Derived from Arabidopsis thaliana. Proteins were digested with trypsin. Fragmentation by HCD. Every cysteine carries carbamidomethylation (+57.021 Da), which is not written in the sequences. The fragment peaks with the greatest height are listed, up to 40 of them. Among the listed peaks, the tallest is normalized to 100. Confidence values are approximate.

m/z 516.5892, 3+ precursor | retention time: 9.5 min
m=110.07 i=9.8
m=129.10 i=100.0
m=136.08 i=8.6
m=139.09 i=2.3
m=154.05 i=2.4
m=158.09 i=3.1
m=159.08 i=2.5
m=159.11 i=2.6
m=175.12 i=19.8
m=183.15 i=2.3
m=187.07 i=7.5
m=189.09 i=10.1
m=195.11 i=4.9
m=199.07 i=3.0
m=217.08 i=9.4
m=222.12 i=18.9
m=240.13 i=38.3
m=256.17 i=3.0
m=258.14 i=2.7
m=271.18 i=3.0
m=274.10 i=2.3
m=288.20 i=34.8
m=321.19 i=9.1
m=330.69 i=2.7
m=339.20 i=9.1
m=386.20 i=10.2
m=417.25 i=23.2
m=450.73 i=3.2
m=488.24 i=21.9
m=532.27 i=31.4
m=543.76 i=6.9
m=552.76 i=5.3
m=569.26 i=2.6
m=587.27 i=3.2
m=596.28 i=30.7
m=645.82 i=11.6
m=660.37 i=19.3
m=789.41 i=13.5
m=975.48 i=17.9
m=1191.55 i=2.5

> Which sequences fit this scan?
EKVSEGEEKDELR, probability 0.99

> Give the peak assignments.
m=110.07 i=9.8 unknown
m=129.10 i=100.0 unknown
m=136.08 i=8.6 unknown
m=139.09 i=2.3 unknown
m=154.05 i=2.4 unknown
m=158.09 i=3.1 y1-NH3
m=159.08 i=2.5 int. EG-CO
m=159.11 i=2.6 unknown
m=175.12 i=19.8 y1
m=183.15 i=2.3 unknown
m=187.07 i=7.5 int. EG
m=189.09 i=10.1 int. SE-CO
m=195.11 i=4.9 unknown
m=199.07 i=3.0 int. SE-H2O
m=217.08 i=9.4 int. SE
m=222.12 i=18.9 unknown
m=240.13 i=38.3 b2-H2O
m=256.17 i=3.0 unknown
m=258.14 i=2.7 b2
m=271.18 i=3.0 y2-NH3
m=274.10 i=2.3 int. SEG
m=288.20 i=34.8 y2
m=321.19 i=9.1 unknown
m=330.69 i=2.7 y5++
m=339.20 i=9.1 b3-H2O
m=386.20 i=10.2 y6-H2O++
m=417.25 i=23.2 y3
m=450.73 i=3.2 y7-H2O++
m=488.24 i=21.9 y8++
m=532.27 i=31.4 y4
m=543.76 i=6.9 y9-H2O++
m=552.76 i=5.3 y9++
m=569.26 i=2.6 unknown
m=587.27 i=3.2 y10-H2O++
m=596.28 i=30.7 y10++
m=645.82 i=11.6 y11++
m=660.37 i=19.3 y5
m=789.41 i=13.5 y6
m=975.48 i=17.9 y8
m=1191.55 i=2.5 y10

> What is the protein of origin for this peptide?
Transducin/WD40 repeat-like superfamily protein (At1g29320, A0A1P8AW47), residues 437 to 449 (not unique: other genes encoding it, 2).

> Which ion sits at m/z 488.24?
The ion observed at m/z 488.24 is y8++. It represents the last 8 residues (GEEKDELR), charge 2+.

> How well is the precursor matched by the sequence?
The m/z calculates to 516.5898, so the error is -1.1 ppm.

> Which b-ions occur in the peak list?
b2.